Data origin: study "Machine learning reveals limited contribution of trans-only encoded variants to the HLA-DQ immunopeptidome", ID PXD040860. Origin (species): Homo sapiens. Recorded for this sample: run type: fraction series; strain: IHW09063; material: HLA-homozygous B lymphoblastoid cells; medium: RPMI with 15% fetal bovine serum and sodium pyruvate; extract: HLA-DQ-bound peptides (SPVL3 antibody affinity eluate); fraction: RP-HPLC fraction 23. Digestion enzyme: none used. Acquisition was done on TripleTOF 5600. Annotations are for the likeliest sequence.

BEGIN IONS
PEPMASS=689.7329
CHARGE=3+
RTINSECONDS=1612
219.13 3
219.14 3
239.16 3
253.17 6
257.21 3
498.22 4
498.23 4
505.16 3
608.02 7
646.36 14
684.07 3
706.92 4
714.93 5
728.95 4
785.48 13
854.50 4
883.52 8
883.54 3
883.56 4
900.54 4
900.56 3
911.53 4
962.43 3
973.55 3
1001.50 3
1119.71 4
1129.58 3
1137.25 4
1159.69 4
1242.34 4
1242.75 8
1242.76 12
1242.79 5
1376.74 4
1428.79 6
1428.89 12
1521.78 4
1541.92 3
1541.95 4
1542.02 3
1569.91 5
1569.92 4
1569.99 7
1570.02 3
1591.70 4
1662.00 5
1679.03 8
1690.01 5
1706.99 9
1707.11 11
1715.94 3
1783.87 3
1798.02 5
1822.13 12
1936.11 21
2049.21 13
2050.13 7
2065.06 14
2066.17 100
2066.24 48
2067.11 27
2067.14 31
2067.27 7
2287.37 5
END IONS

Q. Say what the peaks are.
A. 498.23 y4 | 1798.02 y15 | 900.54 b7 | 1242.75 b10 +VKD | 728.95 b12²⁺ +TI | 1569.92 b13 +L | 785.48 b13²⁺ | 1706.99 b14 +H | 911.53 b15²⁺ +D | 1936.11 b16 +N | 253.17 b2-NH3 | 883.52 b7-NH3 | 1690.01 b14-NH3 | 1541.95 a13 | 1679.03 a14 | 684.07 p-NH3³⁺

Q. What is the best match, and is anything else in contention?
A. IRLVFRDVKDTILHDNL (very strong)

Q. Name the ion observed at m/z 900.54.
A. m/z 900.54 is due to b7, that is, the first 7 residues (IRLVFRD), charge 1+.

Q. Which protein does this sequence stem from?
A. Guanine nucleotide-binding protein subunit alpha-13 (GNA13, Q14344), residues 355 to 371.